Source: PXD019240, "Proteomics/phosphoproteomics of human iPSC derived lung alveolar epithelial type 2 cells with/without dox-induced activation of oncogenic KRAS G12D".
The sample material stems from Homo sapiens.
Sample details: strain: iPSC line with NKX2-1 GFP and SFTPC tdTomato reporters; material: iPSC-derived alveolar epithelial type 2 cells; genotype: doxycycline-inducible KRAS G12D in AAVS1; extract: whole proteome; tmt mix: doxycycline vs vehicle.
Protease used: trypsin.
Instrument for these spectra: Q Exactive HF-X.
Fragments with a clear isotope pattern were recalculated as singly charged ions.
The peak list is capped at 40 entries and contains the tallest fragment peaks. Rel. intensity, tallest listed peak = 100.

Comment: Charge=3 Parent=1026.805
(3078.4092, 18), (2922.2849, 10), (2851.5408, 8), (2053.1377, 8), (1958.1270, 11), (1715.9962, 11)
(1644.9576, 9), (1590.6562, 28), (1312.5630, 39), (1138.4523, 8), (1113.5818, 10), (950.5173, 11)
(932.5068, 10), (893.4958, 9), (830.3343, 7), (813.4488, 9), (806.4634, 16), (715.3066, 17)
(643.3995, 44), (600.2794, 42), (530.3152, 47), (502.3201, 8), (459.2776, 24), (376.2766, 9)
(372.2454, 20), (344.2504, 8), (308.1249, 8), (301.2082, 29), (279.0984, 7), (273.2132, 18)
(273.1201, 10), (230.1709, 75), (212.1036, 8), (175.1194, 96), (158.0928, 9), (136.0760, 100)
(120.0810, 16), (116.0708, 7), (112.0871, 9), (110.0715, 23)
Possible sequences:
1. [TMT6plex]-AASAIYSGYIFDYDYYRDDFYDR - 99%
Formula: C141[13C]4H193N30[15N]O44
Monoisotopic mass: 3077.3922 Da
Intensity explained: 86%
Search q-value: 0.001
Species: Homo sapiens
Order not fixed by the main ion series: I10-D12, Y13-D14, Y15-R17, F20-D22
Peak identities: [(175.1194, "y1"), (600.2794, "y4"), (715.3066, "y5"), (830.3343, "y6"), (1312.5630, "y9"), (1590.6562, "y11"), (301.2082, "b1"), (372.2454, "b2"), (459.2776, "b3"), (530.3152, "b4"), (643.3995, "b5"), (806.4634, "b6"), (893.4958, "b7"), (950.5173, "b8"), (1113.5818, "b9"), (158.0928, "y1-NH3"), (273.1201, "y2-NH3"), (932.5068, "b8-H2O"), (273.2132, "a1"), (344.2504, "a2"), (502.3201, "a4"), (3078.4092, "prec"), (279.0984, "DY internal"), (308.1249, "YSG internal"), (112.0871, "R-NH3 immonium"), (120.0810, "F immonium"), (136.0760, "Y immonium"), (230.1709, "tag ion")]